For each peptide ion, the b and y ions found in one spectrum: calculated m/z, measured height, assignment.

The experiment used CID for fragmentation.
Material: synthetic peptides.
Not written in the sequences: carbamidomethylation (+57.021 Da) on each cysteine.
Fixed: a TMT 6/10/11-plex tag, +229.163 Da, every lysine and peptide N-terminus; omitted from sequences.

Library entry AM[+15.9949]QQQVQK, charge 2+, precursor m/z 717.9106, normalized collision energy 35
- pk 301.207 20 [b1]
- pk 376.276 100 [y1]
- pk 504.334 20 [y2]
- pk 576.301 20 [b3]
- pk 603.403 20 [y3]
- pk 1059.545 40 [b7]
- pk 1134.614 40 [y7]

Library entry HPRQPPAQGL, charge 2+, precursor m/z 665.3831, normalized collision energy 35
- pk 317.182 1 [y3]
- pk 367.229 40 [b1]
- pk 423.251 1 [b5^2]
- pk 471.777 5 [b6^2]
- pk 485.272 5 [y5]
- pk 507.296 11 [b7^2]
- pk 571.325 45 [b8^2]
- pk 582.325 45 [y6]
- pk 599.836 23 [b9^2]
- pk 620.383 16 [b3]
- pk 710.383 2 [y7]
- pk 748.442 18 [b4]
- pk 845.494 2 [b5]
- pk 866.484 2 [y8]
- pk 963.537 100 [y9]
- pk 1013.584 7 [b7]

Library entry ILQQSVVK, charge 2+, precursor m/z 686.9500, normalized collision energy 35
- pk 331.226 1 [y4^2]
- pk 343.254 62 [b1]
- pk 376.276 66 [y1]
- pk 456.338 52 [b2]
- pk 475.344 60 [y2]
- pk 574.413 24 [y3]
- pk 584.397 47 [b3]
- pk 661.445 50 [y4]
- pk 712.456 32 [b4]
- pk 789.503 38 [y5]
- pk 799.488 26 [b5]
- pk 898.556 40 [b6]
- pk 917.562 53 [y6]
- pk 997.624 60 [b7]
- pk 1030.646 100 [y7]

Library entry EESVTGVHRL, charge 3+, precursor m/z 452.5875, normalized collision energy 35
- pk 213.135 18 [y3^2]
- pk 262.669 12 [y4^2]
- pk 288.203 17 [y2]
- pk 291.180 32 [y5^2]
- pk 341.703 100 [y6^2]
- pk 359.213 5 [b1]
- pk 391.238 9 [y7^2]
- pk 425.262 91 [y3]
- pk 434.754 26 [y8^2]
- pk 488.255 12 [b2]
- pk 499.275 2 [y9^2]
- pk 524.330 23 [y4]
- pk 534.780 16 [b8^2]
- pk 575.287 59 [b3]
- pk 581.352 86 [y5]
- pk 612.830 11 [b9^2]
- pk 674.356 79 [b4]
- pk 682.399 55 [y6]
- pk 775.404 13 [b5]
- pk 832.425 21 [b6]
- pk 931.493 5 [b7]

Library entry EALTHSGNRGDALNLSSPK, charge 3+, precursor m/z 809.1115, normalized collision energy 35
- pk 359.213 13 [b1]
- pk 376.276 23 [y1]
- pk 430.250 13 [b2]
- pk 434.740 4 [b6^2]
- pk 473.328 47 [y2]
- pk 494.305 2 [y7^2]
- pk 520.272 2 [b8^2]
- pk 529.824 2 [y8^2]
- pk 543.334 17 [b3]
- pk 560.361 17 [y3]
- pk 587.337 4 [y9^2]
- pk 598.323 11 [b9^2]
- pk 615.848 2 [y10^2]
- pk 626.833 6 [b10^2]
- pk 644.382 15 [b4]
- pk 647.393 32 [y4]
- pk 684.347 64 [b11^2]
- pk 693.899 11 [y11^2]
- pk 719.865 19 [b12^2]
- pk 750.920 17 [y12^2]
- pk 760.477 21 [y5]
- pk 776.407 100 [b13^2]
- pk 779.431 23 [y13^2]
- pk 781.441 45 [b5]
- pk 822.947 15 [y14^2]
- pk 833.429 19 [b14^2]
- pk 868.473 13 [b6]
- pk 874.520 17 [y6]
- pk 889.971 21 [b15^2]
- pk 891.476 32 [y15^2]
- pk 925.494 17 [b7]
- pk 933.487 19 [b16^2]
- pk 942.000 21 [y16^2]
- pk 977.003 15 [b17^2]
- pk 987.604 9 [y7]
- pk 998.542 21 [y17^2]
- pk 1025.529 15 [b18^2]
- pk 1034.061 34 [y18^2]
- pk 1039.537 4 [b8]
- pk 1058.641 40 [y8]
- pk 1173.668 4 [y9]
- pk 1230.689 6 [y10]

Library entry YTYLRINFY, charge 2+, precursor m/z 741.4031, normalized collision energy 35
- pk 329.150 11 [y2]
- pk 393.234 33 [b1]
- pk 443.193 3 [y3]
- pk 463.768 46 [b5^2]
- pk 494.281 26 [b2]
- pk 520.311 9 [b6^2]
- pk 545.290 4 [y8^2]
- pk 556.277 37 [y4]
- pk 577.332 47 [b7^2]
- pk 650.866 100 [b8^2]
- pk 657.345 55 [b3]
- pk 712.378 25 [y5]
- pk 770.429 45 [b4]
- pk 825.462 21 [y6]
- pk 926.530 12 [b5]
- pk 988.525 29 [y7]
- pk 1039.614 4 [b6]
- pk 1089.573 82 [y8]
- pk 1153.657 10 [b7]
- pk 1300.725 1 [b8]

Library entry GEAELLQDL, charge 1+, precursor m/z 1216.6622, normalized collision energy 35
- pk 416.234 7 [b2]
- pk 487.271 7 [b3]
- pk 616.314 38 [b4]
- pk 729.398 44 [b5]
- pk 730.398 1 [y6]
- pk 842.482 50 [b6]
- pk 970.541 47 [b7]
- pk 1085.568 100 [b8]

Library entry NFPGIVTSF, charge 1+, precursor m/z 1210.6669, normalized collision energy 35
- pk 344.213 5 [b1]
- pk 491.282 54 [b2]
- pk 588.334 4 [b3]
- pk 645.356 26 [b4]
- pk 720.393 30 [y7]
- pk 758.440 83 [b5]
- pk 857.508 100 [b6]
- pk 867.461 21 [y8]
- pk 958.556 58 [b7]
- pk 1045.588 57 [b8]

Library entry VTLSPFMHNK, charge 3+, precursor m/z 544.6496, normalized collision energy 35
- pk 245.663 3 [y2^2]
- pk 314.192 50 [y3^2]
- pk 329.239 5 [b1]
- pk 376.276 79 [y1]
- pk 379.713 16 [y4^2]
- pk 430.286 7 [b2]
- pk 453.247 5 [y5^2]
- pk 490.319 100 [y2]
- pk 501.773 43 [y6^2]
- pk 571.815 68 [b8^2]
- pk 601.831 5 [y8^2]
- pk 627.378 91 [y3]
- pk 628.837 40 [b9^2]
- pk 630.402 36 [b4]
- pk 652.355 17 [y9^2]
- pk 727.455 7 [b5]
- pk 758.418 13 [y4]
- pk 874.524 43 [b6]
- pk 905.486 3 [y5]
- pk 1002.539 2 [y6]
- pk 1005.564 38 [b7]

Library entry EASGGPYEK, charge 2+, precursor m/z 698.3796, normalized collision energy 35
- pk 359.213 72 [b1]
- pk 376.276 85 [y1]
- pk 383.221 12 [y4^2]
- pk 411.732 6 [y5^2]
- pk 430.250 43 [b2]
- pk 440.242 13 [y6^2]
- pk 505.318 34 [y2]
- pk 517.282 36 [b3]
- pk 519.277 13 [y8^2]
- pk 574.303 41 [b4]
- pk 631.325 73 [b5]
- pk 668.382 94 [y3]
- pk 728.378 20 [b6]
- pk 765.434 61 [y4]
- pk 822.456 44 [y5]
- pk 879.477 62 [y6]
- pk 891.441 33 [b7]
- pk 966.509 69 [y7]
- pk 1020.484 80 [b8]
- pk 1037.547 100 [y8]

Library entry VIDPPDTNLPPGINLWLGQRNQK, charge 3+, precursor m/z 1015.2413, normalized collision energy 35
- pk 329.239 2 [b1]
- pk 376.276 2 [y1]
- pk 442.323 3 [b2]
- pk 557.350 30 [b3]
- pk 743.428 1 [y10^2]
- pk 866.482 4 [b6]
- pk 877.007 1 [y13^2]
- pk 902.537 1 [y5]
- pk 925.534 29 [y14^2]
- pk 959.558 12 [y6]
- pk 967.530 2 [b7]
- pk 982.076 2 [y15^2]
- pk 1039.097 1 [y16^2]
- pk 1072.642 1 [y7]
- pk 1081.573 2 [b8]
- pk 1089.621 14 [y17^2]
- pk 1147.134 5 [y18^2]
- pk 1194.657 3 [b9]
- pk 1195.661 4 [y19^2]
- pk 1244.187 100 [y20^2]
- pk 1258.722 1 [y8]
- pk 1301.701 1 [y21^2]
- pk 1445.784 1 [b12]
- pk 1753.007 1 [y13]
- pk 1850.060 3 [y14]

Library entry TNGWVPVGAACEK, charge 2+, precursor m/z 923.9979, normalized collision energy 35
- pk 331.218 2 [b1]
- pk 376.276 11 [y1]
- pk 445.261 3 [b2]
- pk 502.282 4 [b3]
- pk 505.318 2 [y2]
- pk 530.787 1 [y8^2]
- pk 665.349 7 [y3]
- pk 688.362 36 [b4]
- pk 736.386 7 [y4]
- pk 758.893 2 [y12^2]
- pk 787.430 67 [b5]
- pk 807.423 4 [y5]
- pk 864.445 16 [y6]
- pk 884.483 3 [b6]
- pk 963.513 2 [y7]
- pk 983.551 11 [b7]
- pk 1040.573 2 [b8]
- pk 1060.566 100 [y8]
- pk 1111.610 3 [b9]
- pk 1159.634 18 [y9]
- pk 1182.647 2 [b10]
- pk 1342.677 1 [b11]
- pk 1345.714 3 [y10]
- pk 1402.735 5 [y11]
- pk 1471.720 5 [b12]
- pk 1516.778 3 [y12]

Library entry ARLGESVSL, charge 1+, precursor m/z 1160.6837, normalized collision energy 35
- pk 457.308 15 [b2]
- pk 570.393 6 [b3]
- pk 627.414 16 [b4]
- pk 756.457 100 [b5]
- pk 843.489 18 [b6]
- pk 860.484 9 [y8]
- pk 942.557 17 [b7]
- pk 1029.589 41 [b8]

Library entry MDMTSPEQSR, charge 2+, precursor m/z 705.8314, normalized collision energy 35
- pk 262.151 1 [y2]
- pk 361.211 12 [b1]
- pk 390.210 24 [y3]
- pk 476.238 88 [b2]
- pk 519.252 4 [y4]
- pk 607.278 17 [b3]
- pk 616.305 22 [y5]
- pk 708.326 3 [b4]
- pk 795.358 46 [b5]
- pk 804.385 18 [y7]
- pk 892.411 2 [b6]
- pk 935.425 100 [y8]
- pk 1021.453 43 [b7]
- pk 1050.452 31 [y9]
- pk 1149.512 13 [b8]
- pk 1236.544 26 [b9]